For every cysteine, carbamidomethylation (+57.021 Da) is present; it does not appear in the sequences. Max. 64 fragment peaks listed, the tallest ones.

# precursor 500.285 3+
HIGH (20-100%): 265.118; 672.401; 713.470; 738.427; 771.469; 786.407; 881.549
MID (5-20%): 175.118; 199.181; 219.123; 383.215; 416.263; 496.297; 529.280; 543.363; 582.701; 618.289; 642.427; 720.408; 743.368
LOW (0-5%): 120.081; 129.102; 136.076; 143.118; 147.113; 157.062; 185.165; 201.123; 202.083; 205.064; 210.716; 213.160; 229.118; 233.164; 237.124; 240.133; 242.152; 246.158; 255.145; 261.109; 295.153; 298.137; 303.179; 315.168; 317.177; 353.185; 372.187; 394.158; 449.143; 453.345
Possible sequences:
1) SNIVGM(+15.99)PAALLLQR (confidence 99%)
Modifications: oxidation on M6; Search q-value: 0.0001; Protein: Uncharacterized protein (CHLRE_03g182450v5, A8JH65); Species: Chlamydomonas reinhardtii; Precursor neutral mass: 1497.833 Da; Residues whose order the peaks leave open: S1-N2, V4-M6, P7-A8
Ion assignments:
- 175.118: y1
- 202.083: b2
- 298.137: b3-NH3
- 303.179: y2
- 315.168: b3
- 416.263: y3
- 618.289: b6
- 642.427: y5
- 713.470: y6
- 881.549: y8

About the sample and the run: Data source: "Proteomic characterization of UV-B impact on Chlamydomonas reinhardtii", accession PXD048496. Derived from Chlamydomonas reinhardtii. Conditions of this sample: material: cells, membrane-enriched pellet; treatment: control (UV-B blocked); time: 16 h; medium: High Salt Medium. Cleaved with trypsin. These spectra were measured on Q Exactive HF.